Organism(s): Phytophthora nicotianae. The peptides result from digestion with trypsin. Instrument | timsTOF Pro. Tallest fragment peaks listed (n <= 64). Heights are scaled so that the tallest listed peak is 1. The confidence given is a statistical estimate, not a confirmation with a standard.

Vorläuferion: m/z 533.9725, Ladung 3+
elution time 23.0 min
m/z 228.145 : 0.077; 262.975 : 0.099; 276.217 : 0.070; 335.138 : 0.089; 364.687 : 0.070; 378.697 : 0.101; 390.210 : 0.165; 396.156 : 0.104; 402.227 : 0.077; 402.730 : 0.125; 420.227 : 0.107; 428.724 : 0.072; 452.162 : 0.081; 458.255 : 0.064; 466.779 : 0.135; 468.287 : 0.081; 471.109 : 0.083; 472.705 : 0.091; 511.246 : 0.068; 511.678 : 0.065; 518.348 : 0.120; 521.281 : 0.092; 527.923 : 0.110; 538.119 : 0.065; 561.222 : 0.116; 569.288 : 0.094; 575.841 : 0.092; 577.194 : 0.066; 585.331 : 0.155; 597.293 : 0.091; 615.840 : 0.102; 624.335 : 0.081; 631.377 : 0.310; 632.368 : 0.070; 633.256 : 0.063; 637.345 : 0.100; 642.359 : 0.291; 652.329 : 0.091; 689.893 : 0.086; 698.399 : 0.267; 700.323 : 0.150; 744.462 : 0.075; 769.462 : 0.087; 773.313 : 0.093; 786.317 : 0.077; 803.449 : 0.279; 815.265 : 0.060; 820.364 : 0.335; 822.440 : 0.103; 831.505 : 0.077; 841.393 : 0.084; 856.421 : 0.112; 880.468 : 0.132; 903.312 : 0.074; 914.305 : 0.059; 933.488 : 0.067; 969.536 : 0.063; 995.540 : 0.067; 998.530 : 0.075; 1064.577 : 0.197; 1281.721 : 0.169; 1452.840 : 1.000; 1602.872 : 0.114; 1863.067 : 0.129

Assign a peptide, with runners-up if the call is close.
* FGLNHVTSLIENKK 99%

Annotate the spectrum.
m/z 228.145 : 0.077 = ?; 262.975 : 0.099 = ?; 276.217 : 0.070 = ?; 335.138 : 0.089 = ?; 364.687 : 0.070 = ?; 378.697 : 0.101 = ?; 390.210 : 0.165 = ?; 396.156 : 0.104 = ?; 402.227 : 0.077 = ?; 402.730 : 0.125 = ?; 420.227 : 0.107 = ?; 428.724 : 0.072 = b8++; 452.162 : 0.081 = ?; 458.255 : 0.064 = y8-NH3++; 466.779 : 0.135 = y8++; 468.287 : 0.081 = ?; 471.109 : 0.083 = ?; 472.705 : 0.091 = ?; 511.246 : 0.068 = ?; 511.678 : 0.065 = ?; 518.348 : 0.120 = ?; 521.281 : 0.092 = ?; 527.923 : 0.110 = ?; 538.119 : 0.065 = ?; 561.222 : 0.116 = ?; 569.288 : 0.094 = b5; 575.841 : 0.092 = y10-H2O++; 577.194 : 0.066 = ?; 585.331 : 0.155 = ?; 597.293 : 0.091 = ?; 615.840 : 0.102 = ?; 624.335 : 0.081 = ?; 631.377 : 0.310 = y5; 632.368 : 0.070 = ?; 633.256 : 0.063 = ?; 637.345 : 0.100 = ?; 642.359 : 0.291 = ?; 652.329 : 0.091 = ?; 689.893 : 0.086 = y12-NH3++; 698.399 : 0.267 = y12++; 700.323 : 0.150 = ?; 744.462 : 0.075 = y6; 769.462 : 0.087 = ?; 773.313 : 0.093 = ?; 786.317 : 0.077 = ?; 803.449 : 0.279 = ?; 815.265 : 0.060 = ?; 820.364 : 0.335 = ?; 822.440 : 0.103 = ?; 831.505 : 0.077 = y7; 841.393 : 0.084 = ?; 856.421 : 0.112 = b8; 880.468 : 0.132 = ?; 903.312 : 0.074 = ?; 914.305 : 0.059 = ?; 933.488 : 0.067 = ?; 969.536 : 0.063 = b9; 995.540 : 0.067 = ?; 998.530 : 0.075 = ?; 1064.577 : 0.197 = b10-H2O; 1281.721 : 0.169 = ?; 1452.840 : 1.000 = y13; 1602.872 : 0.114 = ?; 1863.067 : 0.129 = ?

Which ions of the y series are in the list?
y5, y6, y7, y8, y12 and y13.